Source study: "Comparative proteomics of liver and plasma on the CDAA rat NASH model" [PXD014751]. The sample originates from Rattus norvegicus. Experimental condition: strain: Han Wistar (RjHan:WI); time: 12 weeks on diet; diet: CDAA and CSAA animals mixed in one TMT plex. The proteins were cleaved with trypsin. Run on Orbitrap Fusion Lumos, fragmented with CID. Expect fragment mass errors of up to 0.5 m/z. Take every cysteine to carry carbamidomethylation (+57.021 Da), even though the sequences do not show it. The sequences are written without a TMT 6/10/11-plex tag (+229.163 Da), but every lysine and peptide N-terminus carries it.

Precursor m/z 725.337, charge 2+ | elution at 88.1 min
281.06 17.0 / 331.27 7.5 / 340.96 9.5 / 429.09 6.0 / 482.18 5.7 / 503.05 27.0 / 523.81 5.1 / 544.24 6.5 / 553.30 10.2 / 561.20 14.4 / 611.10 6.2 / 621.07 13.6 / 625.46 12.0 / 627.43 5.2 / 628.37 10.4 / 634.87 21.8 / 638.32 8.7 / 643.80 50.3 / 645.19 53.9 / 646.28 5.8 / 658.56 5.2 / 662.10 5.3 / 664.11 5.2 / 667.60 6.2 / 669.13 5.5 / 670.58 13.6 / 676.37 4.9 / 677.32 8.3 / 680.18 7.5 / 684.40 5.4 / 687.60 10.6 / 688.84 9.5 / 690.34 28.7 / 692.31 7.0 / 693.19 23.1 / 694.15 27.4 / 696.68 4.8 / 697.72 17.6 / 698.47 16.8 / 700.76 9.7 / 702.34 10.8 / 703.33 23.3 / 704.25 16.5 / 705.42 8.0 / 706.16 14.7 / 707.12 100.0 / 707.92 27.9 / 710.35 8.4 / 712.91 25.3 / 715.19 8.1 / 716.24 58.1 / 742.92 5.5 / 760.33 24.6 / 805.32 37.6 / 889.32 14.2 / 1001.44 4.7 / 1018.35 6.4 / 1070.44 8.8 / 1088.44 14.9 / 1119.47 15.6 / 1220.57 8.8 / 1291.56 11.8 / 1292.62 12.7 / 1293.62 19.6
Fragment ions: 331.27 (b1), 553.30 (b8²⁺), 561.20 (b3), 634.87 (b9²⁺), 645.19 (y5), 646.28 (y5 iso1), 690.34 (b4), 716.24 (parent-H2O²⁺), 760.33 (y6), 805.32 (b5), 889.32 (y7), 1001.44 (b7-NH3), 1018.35 (y8), 1088.44 (b8-NH3), 1119.47 (y9)
Top candidate: TTEEDRGSYY
Confidence: high
Close rivals: nothing close
Modifications: only the fixed ones
Formula: C59[13C]4H93N14[15N]O24
Bonds covered: 7 of 9
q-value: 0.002
Observed mass: 1448.659 Da